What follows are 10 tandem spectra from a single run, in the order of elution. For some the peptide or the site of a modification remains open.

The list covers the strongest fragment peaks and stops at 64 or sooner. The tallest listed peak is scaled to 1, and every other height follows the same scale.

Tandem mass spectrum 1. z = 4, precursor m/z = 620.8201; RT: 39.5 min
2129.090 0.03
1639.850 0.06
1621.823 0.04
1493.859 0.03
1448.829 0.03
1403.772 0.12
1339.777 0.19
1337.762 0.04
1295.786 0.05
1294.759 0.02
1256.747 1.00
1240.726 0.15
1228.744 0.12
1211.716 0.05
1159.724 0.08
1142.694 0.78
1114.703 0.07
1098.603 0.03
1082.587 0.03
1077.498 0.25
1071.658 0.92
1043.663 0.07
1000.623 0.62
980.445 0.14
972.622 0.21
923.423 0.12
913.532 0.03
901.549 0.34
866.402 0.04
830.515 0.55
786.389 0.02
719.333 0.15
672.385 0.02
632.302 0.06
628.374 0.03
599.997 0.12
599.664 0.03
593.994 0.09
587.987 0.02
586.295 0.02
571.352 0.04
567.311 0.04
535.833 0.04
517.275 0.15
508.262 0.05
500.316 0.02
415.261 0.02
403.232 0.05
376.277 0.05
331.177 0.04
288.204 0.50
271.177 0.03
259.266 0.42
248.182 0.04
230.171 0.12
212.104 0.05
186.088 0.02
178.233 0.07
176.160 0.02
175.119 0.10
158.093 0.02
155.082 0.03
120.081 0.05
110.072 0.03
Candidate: (tmt)-K(tmt)QDAVAANM(ox)PGGFSN(deam)NDIR (0.95)
Interpreted peaks:
mz,ion
175.119,y1
288.204,y2
403.232,y3
517.275,y4
632.302,y5
719.333,y6
866.402,y7
923.423,y8
980.445,y9
1077.498,y10
830.515,b3
901.549,b4
1000.623,b5
1071.658,b6
1142.694,b7
1256.747,b8
1403.772,b9
158.093,y1-NH3
271.177,y2-NH3
1339.777,b9-CH4SO
1493.859,b11-CH4SO
972.622,a5
1043.663,a6
1114.703,a7
1228.744,a8
155.082,int(PG)
186.088,int(AN)
212.104,int(PGG)
120.081,imm(F)
230.171,tag ion

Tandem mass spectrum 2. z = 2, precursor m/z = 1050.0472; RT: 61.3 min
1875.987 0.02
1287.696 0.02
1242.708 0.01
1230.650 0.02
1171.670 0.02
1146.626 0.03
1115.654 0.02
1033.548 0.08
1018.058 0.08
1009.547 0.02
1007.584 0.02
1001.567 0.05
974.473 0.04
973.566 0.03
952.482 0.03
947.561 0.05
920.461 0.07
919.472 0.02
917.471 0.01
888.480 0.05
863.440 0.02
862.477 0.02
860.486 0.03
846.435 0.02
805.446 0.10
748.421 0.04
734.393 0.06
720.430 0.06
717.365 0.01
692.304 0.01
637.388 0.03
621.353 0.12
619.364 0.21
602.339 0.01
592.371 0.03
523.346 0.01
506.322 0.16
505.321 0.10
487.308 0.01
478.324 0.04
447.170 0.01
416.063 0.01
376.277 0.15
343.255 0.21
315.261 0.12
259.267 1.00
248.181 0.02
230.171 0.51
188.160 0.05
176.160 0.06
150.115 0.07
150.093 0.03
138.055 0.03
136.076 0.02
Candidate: (tmt)-LYNQGM(ox)ILGEN(deam)NEK(tmt) as its M+1 isotope (0.90)
Interpreted peaks:
mz,ion
376.277,y1
505.321,y2
619.364,y3
734.393,y4
863.440,y5
920.461,y6
1033.548,y7
1146.626,y8
343.255,b1
506.322,b2
748.421,b4
805.446,b5
952.482,b6
487.308,y2-H2O
602.339,y3-NH3
717.365,y4-NH3
888.480,b6-CH4SO
1001.567,b7-CH4SO
1171.670,b9-CH4SO
315.261,a1
478.324,a2
592.371,a3
720.430,a4
447.170,int(NQGM(ox))
136.076,imm(Y)
230.171,tag ion

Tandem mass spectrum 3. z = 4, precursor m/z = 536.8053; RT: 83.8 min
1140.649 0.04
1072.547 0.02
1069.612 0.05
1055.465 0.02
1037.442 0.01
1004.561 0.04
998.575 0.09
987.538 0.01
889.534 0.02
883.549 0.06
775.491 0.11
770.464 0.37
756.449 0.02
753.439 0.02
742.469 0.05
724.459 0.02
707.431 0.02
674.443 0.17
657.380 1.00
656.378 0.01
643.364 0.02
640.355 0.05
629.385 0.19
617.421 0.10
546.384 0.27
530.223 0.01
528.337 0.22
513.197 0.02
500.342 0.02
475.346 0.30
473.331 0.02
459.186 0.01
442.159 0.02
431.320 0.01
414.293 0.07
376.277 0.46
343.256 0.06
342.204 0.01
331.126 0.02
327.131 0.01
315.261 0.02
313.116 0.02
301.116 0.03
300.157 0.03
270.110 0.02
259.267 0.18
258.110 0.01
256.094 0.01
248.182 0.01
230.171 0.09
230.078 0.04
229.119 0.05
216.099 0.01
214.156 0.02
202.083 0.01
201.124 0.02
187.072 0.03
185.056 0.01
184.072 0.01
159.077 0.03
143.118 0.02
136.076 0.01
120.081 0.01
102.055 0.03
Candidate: (tmt)-LANEILDAAN(deam)NTGAAVK(tmt) (0.80) or (tmt)-LANEILDAANN(deam)TGAAVK(tmt) (0.15)
The fragments leave the site open.
Interpreted peaks for the first candidate:
mz,ion
376.277,y1
475.346,y2
546.384,y3
617.421,y4
674.443,y5
775.491,y6
889.534,y7
1004.561,y8
343.256,b1
414.293,b2
528.337,b3
657.380,b4
770.464,b5
883.549,b6
998.575,b7
1069.612,b8
1140.649,b9
987.538,y8-NH3
640.355,b4-NH3
753.439,b5-NH3
315.261,a1
500.342,a3
629.385,a4
742.469,a5
159.077,int(TG)
187.072,int(DA)
201.124,int(LD-CO)
202.083,int(N(deam)N-CO)
216.099,int(NT)
229.119,int(LD)
230.078,int(N(deam)N)
258.110,int(DAA)
300.157,int(LDA)
301.116,int(AN(deam)N)
313.116,int(N(deam)NT-H2O)
331.126,int(N(deam)NT)
342.204,int(ILD)
102.055,imm(E)
230.171,tag ion

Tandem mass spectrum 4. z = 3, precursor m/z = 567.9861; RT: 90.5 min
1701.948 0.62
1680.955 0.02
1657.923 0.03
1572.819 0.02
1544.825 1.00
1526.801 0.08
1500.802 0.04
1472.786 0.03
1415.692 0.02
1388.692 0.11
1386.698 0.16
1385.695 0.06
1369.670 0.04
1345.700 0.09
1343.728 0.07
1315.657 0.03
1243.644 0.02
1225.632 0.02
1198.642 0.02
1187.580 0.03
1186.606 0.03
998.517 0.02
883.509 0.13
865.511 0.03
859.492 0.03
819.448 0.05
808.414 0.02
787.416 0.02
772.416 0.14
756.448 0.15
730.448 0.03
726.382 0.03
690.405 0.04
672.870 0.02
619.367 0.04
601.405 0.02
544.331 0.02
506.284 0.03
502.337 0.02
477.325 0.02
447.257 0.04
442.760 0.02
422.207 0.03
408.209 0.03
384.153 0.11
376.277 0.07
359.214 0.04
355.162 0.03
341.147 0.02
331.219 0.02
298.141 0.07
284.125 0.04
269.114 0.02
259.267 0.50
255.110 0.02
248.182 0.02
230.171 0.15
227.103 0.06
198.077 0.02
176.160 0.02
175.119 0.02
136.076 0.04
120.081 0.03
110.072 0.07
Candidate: no reliable match

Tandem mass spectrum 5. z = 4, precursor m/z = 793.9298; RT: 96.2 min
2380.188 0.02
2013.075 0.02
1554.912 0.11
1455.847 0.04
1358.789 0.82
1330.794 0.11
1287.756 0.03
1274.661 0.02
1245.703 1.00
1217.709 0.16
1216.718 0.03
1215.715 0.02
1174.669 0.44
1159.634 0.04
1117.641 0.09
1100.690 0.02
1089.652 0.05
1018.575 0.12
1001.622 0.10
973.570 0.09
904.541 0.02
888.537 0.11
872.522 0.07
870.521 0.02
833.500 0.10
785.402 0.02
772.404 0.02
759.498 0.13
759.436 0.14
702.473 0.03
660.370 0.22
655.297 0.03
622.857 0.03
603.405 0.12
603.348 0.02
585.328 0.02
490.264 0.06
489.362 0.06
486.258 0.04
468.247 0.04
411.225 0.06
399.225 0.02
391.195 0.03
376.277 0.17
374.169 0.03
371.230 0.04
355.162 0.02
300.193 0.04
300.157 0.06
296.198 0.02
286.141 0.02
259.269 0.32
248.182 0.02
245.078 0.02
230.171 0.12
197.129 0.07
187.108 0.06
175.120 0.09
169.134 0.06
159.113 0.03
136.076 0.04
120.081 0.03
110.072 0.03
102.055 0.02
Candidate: (tmt)-MK(tmt)DANVGAIPVVDEDGETLVGIVTDR as its M+1 isotope (0.99)
Interpreted peaks:
mz,ion
175.120,y1
391.195,y3
490.264,y4
603.348,y5
660.370,y6
759.436,y7
872.522,y8
973.570,y9
1159.634,y11
1274.661,y12
833.500,b3
904.541,b4
1018.575,b5
1117.641,b6
1174.669,b7
1245.703,b8
1358.789,b9
1455.847,b10
1554.912,b11
2013.075,b15
374.169,y3-NH3
1089.652,a6
1217.709,a8
1330.794,a9
169.134,int(PV-CO)
197.129,int(PV)
245.078,int(DE)
296.198,int(PVV)
371.230,int(TLVG)
411.225,int(PVVD)
655.297,int(PVVDED)
102.055,imm(E)
230.171,tag ion

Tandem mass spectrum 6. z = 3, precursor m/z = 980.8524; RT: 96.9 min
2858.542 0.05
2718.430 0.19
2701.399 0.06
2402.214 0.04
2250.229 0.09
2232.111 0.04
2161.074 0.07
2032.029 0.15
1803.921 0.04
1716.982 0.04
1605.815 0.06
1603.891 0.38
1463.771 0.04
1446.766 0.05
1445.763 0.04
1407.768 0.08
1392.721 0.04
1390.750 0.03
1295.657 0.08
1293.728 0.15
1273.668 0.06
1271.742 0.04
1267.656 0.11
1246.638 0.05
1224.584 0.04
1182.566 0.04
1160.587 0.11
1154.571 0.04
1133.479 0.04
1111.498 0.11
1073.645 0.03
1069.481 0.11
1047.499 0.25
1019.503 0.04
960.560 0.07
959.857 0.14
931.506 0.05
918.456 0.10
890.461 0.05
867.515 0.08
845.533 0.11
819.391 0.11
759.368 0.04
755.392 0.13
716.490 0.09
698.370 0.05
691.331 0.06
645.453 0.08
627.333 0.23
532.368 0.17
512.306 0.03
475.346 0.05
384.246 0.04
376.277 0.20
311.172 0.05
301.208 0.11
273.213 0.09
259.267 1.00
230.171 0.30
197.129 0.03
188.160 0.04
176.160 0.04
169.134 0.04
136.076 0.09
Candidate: unassigned

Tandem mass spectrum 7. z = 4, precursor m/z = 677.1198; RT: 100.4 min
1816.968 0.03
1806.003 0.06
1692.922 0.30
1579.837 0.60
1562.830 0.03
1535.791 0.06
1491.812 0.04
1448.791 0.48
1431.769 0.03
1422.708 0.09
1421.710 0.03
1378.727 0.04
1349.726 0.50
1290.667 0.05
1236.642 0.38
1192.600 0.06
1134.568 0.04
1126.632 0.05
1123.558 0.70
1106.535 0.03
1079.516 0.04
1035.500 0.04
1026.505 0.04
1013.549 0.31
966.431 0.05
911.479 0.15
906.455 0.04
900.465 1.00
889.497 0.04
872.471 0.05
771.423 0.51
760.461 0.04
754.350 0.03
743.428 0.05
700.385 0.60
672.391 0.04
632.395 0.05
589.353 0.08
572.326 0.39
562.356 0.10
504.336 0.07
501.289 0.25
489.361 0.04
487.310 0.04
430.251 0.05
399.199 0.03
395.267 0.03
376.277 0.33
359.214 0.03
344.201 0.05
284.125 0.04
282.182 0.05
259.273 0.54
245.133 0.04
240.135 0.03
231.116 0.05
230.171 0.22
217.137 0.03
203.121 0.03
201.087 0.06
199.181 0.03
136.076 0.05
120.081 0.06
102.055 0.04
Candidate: (tmt)-EAAAQAEIIMVLLPDEQQQK(tmt) with a sodium ion in place of a proton (+21.982 Da); the site is not settled (0.90)
Interpreted peaks:
mz,ion
376.277,y1
504.336,y2
632.395,y3
760.461,y4
889.497,y5
1026.505,y6
1123.558,y7
1236.642,y8
1349.726,y9
1448.791,y10
1579.837,y11
1692.922,y12
1806.003,y13
359.214,b1
430.251,b2
501.289,b3
572.326,b4
700.385,b5
771.423,b6
900.465,b7
1013.549,b8
1126.632,b9
1816.968,b15
487.310,y2-NH3
743.428,y4-NH3
872.471,y5-NH3
1106.535,y7-NH3
1431.769,y10-NH3
672.391,a5
201.087,int(AE)
203.121,int(MV-CO)
217.137,int(IM-CO)
231.116,int(MV)
245.133,int(IM)
344.201,int(IMV)
102.055,imm(E)
230.171,tag ion

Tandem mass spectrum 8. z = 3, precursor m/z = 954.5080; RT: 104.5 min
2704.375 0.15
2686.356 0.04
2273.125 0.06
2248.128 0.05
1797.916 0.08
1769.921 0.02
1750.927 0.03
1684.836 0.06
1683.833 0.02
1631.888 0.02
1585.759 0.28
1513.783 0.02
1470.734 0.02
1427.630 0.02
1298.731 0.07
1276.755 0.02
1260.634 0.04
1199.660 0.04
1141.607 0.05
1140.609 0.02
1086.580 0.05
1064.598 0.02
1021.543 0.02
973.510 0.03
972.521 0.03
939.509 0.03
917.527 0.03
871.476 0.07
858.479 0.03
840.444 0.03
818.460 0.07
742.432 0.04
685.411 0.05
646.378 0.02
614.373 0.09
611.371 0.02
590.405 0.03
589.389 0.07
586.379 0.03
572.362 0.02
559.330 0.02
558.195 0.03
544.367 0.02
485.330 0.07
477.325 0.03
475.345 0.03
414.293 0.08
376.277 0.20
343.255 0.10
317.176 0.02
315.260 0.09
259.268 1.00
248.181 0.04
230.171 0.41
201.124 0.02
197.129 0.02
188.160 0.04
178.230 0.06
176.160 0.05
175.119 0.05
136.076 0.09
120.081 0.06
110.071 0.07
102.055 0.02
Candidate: (tmt)-LAAEAGETVTFEDVLFVGGDNVK(tmt) plus a sodium ion in place of a proton (+21.982 Da), site not determined (0.90)
Interpreted peaks:
mz,ion
376.277,y1
475.345,y2
589.389,y3
818.460,y6
917.527,y7
1064.598,y8
1276.755,y10
2248.128,y19
343.255,b1
414.293,b2
485.330,b3
614.373,b4
685.411,b5
742.432,b6
871.476,b7
972.521,b8
1470.734,b12
1585.759,b13
1684.836,b14
1797.916,b15
2273.125,b20
572.362,y3-NH3
315.260,a1
586.379,a4
1769.921,a15
102.055,imm(E)
120.081,imm(F)
230.171,tag ion

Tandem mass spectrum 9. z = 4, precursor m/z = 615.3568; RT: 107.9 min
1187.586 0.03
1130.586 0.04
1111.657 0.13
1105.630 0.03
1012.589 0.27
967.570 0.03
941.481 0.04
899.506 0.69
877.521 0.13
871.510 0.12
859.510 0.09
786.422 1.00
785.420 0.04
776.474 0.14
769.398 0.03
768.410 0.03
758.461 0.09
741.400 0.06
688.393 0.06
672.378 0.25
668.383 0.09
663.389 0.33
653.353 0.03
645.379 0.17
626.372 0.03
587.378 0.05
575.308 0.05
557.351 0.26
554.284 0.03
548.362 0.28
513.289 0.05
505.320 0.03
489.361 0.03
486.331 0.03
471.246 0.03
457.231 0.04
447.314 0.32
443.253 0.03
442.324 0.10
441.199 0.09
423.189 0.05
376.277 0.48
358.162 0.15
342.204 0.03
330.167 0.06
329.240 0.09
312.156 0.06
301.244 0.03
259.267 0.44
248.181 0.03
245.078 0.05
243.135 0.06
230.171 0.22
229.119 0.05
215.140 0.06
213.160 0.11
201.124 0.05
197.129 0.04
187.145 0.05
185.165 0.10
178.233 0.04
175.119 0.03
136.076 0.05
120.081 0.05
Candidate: (tmt)-VIDN(deam)NIIVLEDLTLDTAK(tmt) (0.95)
Interpreted peaks:
mz,ion
376.277,y1
447.314,y2
548.362,y3
663.389,y4
776.474,y5
877.521,y6
1105.630,y8
329.240,b1
442.324,b2
557.351,b3
672.378,b4
786.422,b5
899.506,b6
1012.589,b7
1111.657,b8
645.379,y4-H2O
758.461,y5-H2O
859.510,y6-H2O
768.410,b5-H2O
769.398,b5-NH3
301.244,a1
871.510,a6
185.165,int(IV-CO)
187.145,int(LT-CO)
197.129,int(LT-H2O)
201.124,int(ID-CO)
213.160,int(IV)
215.140,int(LT)
229.119,int(ID)
243.135,int(LE)
245.078,int(ED)
312.156,int(DLT-H2O)
330.167,int(DLT)
342.204,int(VLE)
358.162,int(LED)
443.253,int(DLTL)
457.231,int(VLED)
471.246,int(LEDL)
230.171,tag ion

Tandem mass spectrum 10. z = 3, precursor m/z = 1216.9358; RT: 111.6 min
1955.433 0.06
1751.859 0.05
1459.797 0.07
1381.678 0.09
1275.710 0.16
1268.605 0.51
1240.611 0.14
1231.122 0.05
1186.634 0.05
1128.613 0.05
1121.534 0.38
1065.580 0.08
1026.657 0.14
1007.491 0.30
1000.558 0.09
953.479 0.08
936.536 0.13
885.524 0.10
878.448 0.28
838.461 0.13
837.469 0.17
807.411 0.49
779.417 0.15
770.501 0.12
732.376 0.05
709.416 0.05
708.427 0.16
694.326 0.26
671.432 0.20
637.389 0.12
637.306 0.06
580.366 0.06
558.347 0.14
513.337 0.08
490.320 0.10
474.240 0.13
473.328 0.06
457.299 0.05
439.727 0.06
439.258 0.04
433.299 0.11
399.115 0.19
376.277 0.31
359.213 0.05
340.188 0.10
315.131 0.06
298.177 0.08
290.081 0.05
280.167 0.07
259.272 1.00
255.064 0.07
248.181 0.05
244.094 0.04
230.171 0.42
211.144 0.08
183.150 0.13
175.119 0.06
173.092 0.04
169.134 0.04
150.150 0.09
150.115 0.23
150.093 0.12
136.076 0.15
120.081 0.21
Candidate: (tmt)-EDYGIAENFLYTLN(deam)GEEPSPIEVEAFNK(tmt) as its M+1 isotope (0.75)
Interpreted peaks:
mz,ion
376.277,y1
490.320,y2
637.389,y3
708.427,y4
837.469,y5
936.536,y6
1065.580,y7
1275.710,y9
1459.797,y11
359.213,b1
474.240,b2
637.306,b3
694.326,b4
807.411,b5
878.448,b6
1007.491,b7
1121.534,b8
1268.605,b9
1381.678,b10
779.417,a5
1240.611,a9
183.150,int(PI-CO)
211.144,int(PI)
244.094,int(EN)
280.167,int(SPI-H2O)
298.177,int(SPI)
315.131,int(AEN)
340.188,int(PIE)
439.258,int(PIEV)
120.081,imm(F)
136.076,imm(Y)
230.171,tag ion

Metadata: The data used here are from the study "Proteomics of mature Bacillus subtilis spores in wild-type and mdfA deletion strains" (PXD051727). Sample origin: Bacillus subtilis PY79. The sample: strain: PY79; material: mature spores; extract: high pH reversed-phase peptide fraction; fraction: 3. Proteins were digested with trypsin. Spectrometer: Orbitrap Fusion.